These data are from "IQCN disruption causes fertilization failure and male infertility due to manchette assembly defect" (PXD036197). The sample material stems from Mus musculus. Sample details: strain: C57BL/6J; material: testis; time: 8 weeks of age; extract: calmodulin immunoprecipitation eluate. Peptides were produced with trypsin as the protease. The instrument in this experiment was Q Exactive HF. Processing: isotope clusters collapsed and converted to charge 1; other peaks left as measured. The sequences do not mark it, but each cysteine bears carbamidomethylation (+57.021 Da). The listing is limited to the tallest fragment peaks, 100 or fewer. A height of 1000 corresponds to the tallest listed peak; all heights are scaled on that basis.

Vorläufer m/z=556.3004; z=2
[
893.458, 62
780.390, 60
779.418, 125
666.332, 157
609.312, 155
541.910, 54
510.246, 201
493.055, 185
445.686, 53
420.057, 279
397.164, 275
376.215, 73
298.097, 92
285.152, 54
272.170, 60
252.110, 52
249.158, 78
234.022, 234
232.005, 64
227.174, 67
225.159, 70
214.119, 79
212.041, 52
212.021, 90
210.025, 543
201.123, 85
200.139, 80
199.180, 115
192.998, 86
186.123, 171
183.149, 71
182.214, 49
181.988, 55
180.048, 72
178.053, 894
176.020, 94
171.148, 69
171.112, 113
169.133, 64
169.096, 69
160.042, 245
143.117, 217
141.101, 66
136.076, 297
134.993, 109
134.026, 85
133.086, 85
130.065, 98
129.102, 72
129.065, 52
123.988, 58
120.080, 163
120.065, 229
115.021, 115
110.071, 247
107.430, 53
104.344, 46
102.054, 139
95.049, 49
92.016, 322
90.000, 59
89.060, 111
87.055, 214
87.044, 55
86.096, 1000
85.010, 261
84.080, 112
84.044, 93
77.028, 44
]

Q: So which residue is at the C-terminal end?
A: Threonine, i.e. T.

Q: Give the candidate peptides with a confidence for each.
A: VCHLVGINVT (99%)

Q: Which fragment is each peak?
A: 86.096 imm(L/I), 87.055 imm(N), 102.054 y1-H2O+, 110.071 imm(H), 120.065 y1+, 201.123 y2-H2O+, 285.152 internal GIN, 397.164 b3+, 510.246 b4+, 609.312 b5+, 666.332 b6+, 779.418 b7+, 893.458 b8+